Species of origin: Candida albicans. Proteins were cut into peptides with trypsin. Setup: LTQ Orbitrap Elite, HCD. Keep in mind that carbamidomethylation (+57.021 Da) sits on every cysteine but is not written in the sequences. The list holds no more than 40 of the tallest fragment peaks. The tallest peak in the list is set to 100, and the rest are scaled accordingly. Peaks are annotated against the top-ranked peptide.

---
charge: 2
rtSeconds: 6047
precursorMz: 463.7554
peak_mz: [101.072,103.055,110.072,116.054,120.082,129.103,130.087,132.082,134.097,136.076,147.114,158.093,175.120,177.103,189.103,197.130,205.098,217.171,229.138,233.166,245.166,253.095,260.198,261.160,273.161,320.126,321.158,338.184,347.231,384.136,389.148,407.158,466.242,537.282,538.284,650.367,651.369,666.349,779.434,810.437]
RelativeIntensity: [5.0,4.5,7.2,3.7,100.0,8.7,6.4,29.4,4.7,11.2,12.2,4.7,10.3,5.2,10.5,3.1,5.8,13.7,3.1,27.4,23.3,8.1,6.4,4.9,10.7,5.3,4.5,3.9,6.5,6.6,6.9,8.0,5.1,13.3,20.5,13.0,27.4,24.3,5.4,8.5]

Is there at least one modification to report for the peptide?
Negative.

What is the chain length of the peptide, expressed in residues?
Residue count: 8.

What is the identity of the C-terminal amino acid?
K, that is, lysine.

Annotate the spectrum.
y1 +K: 147.114
y2 +I: 260.198
y3 +S: 347.231
y6 +GFD: 666.349
y7 +L: 779.434
b2 +FL: 261.160
y1-H2O: 129.103
y1-NH3: 130.087
a2: 233.166
internal GFD: 320.126
internal GFDS: 407.158
F immonium: 120.082

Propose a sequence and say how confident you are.
FLGFDSIK - near certain

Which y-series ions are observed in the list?
y1, y2, y3, y6 and y7.

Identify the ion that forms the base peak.
What appears at m/z 120.082 is F immonium, namely the immonium ion of phenylalanine.

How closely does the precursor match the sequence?
Compared with the calculated m/z (463.7527), the error amounts to +5.7 ppm.